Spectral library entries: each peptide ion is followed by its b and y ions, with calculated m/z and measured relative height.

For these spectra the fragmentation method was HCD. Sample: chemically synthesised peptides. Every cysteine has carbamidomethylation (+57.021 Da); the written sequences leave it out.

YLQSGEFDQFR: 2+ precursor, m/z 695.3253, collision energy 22
(175.12 | 5) "y1",(277.15 | 39) "b2",(322.19 | 9) "y2",(405.21 | 37) "b3",(449.71 | 1) "y7²⁺",
(450.25 | 9) "y3",(492.25 | 13) "b4",(549.27 | 4) "b5",(557.25 | 97) "y9²⁺",(565.27 | 15) "y4",
(613.79 | 19) "y10²⁺",(678.31 | 8) "b6",(712.34 | 27) "y5",(825.38 | 3) "b7",(841.38 | 14) "y6",
(898.41 | 42) "y7",(940.40 | 3) "b8",(985.44 | 100) "y8",(1068.46 | 2) "b9",(1113.50 | 62) "y9",
(1215.53 | 2) "b10",(1226.58 | 2) "y10"

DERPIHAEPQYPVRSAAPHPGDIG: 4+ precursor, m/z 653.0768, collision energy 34
(189.12 | 4) "y2",(245.08 | 2) "b2",(298.15 | 1) "y6²⁺",(304.15 | 1) "y3",(306.16 | 1) "b5²⁺",
(374.69 | 100) "b6²⁺",(392.88 | 1) "y12³⁺",(401.18 | 9) "b3",(410.21 | 38) "b7²⁺",(458.22 | 70) "y5",
(474.73 | 48) "b8²⁺",(498.23 | 2) "b4",(523.26 | 5) "b9²⁺",(539.28 | 1) "y11²⁺",(554.62 | 7) "y16³⁺",
(563.62 | 1) "b14³⁺",(587.29 | 9) "b10²⁺",(588.81 | 7) "y12²⁺",(592.63 | 1) "b15³⁺",(595.28 | 2) "y6",
(611.31 | 45) "b5",(616.31 | 6) "b16³⁺",(637.34 | 6) "y13²⁺",(639.99 | 21) "b17³⁺",(667.00 | 2) "y19³⁺",
(668.82 | 3) "b11²⁺",(672.34 | 3) "b18³⁺",(692.34 | 4) "y7",(718.03 | 3) "b19³⁺",(718.87 | 6) "y14²⁺",
(748.37 | 10) "b6",(750.38 | 1) "b20³⁺",(763.37 | 1) "y8",(769.39 | 1) "b21³⁺",(782.90 | 3) "y15²⁺",
(807.73 | 1) "b22³⁺",(819.41 | 3) "b7",(831.42 | 22) "y16²⁺",(834.41 | 1) "y9",(844.93 | 1) "b14²⁺",
(895.94 | 2) "y17²⁺",(921.44 | 2) "y10",(923.96 | 2) "b16²⁺",(931.46 | 4) "y18²⁺",(948.45 | 11) "b8",
(959.48 | 25) "b17²⁺",(1008.01 | 2) "b18²⁺",(1076.54 | 1) "b19²⁺",(1176.61 | 3) "y12",(1273.66 | 1) "y13"

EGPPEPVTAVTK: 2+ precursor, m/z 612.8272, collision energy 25
(147.11 | 1) "y1",(187.07 | 2) "b2",(248.16 | 4) "y2",(284.12 | 2) "b3",(347.23 | 1) "y3",
(358.22 | 1) "y7²⁺",(381.18 | 1) "b4",(418.27 | 2) "y4",(471.27 | 2) "y9²⁺",(510.22 | 3) "b5",
(519.31 | 4) "y5",(519.80 | 100) "y10²⁺",(548.31 | 4) "y11²⁺",(618.38 | 1) "y6",(706.34 | 1) "b7",
(715.43 | 47) "y7",(807.39 | 1) "b8",(844.48 | 4) "y8",(878.43 | 1) "b9",(941.53 | 21) "y9",
(977.49 | 1) "b10",(1038.58 | 1) "y10",(1078.54 | 1) "b11"

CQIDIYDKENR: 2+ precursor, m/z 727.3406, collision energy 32
(175.12 | 27) "y1",(289.10 | 100) "b2",(418.20 | 13) "y3",(469.24 | 13) "y7²⁺",(517.21 | 23) "b4",
(546.30 | 44) "y4",(583.30 | 12) "y9²⁺",(661.33 | 27) "y5",(824.39 | 44) "y6",(937.47 | 47) "y7",
(1052.50 | 83) "y8",(1165.58 | 52) "y9"

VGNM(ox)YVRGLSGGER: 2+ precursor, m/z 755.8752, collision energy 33
(136.07 | 6) "imm. Y",(157.10 | 7) "b2",(175.12 | 100) "y1",(271.14 | 30) "b3",(418.20 | 7) "y4",
(465.76 | 16) "y9²⁺",(505.24 | 22) "y5",(547.29 | 15) "y10²⁺",(581.24 | 7) "b5",(618.32 | 9) "y6",
(675.34 | 69) "y7",(1006.51 | 10) "b9",(1336.63 | 17) "b13",(1354.65 | 8) "y12"

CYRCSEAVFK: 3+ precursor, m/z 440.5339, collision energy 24
(147.11 | 50) "y1",(197.13 | 4) "y3²⁺",(232.65 | 4) "y4²⁺",(240.60 | 5) "b3²⁺",(294.18 | 74) "y2",
(320.62 | 14) "b4²⁺",(324.10 | 3) "b2",(364.14 | 15) "b5²⁺",(393.25 | 35) "y3",(428.66 | 29) "b6²⁺",
(464.18 | 40) "b7²⁺",(464.29 | 100) "y4",(480.20 | 11) "b3",(498.75 | 81) "y8²⁺",(513.71 | 8) "b8²⁺",
(580.28 | 82) "y9²⁺",(593.33 | 29) "y5",(640.23 | 3) "b4",(680.36 | 12) "y6",(727.27 | 12) "b5",
(856.31 | 11) "b6",(927.34 | 28) "b7",(1026.41 | 19) "b8"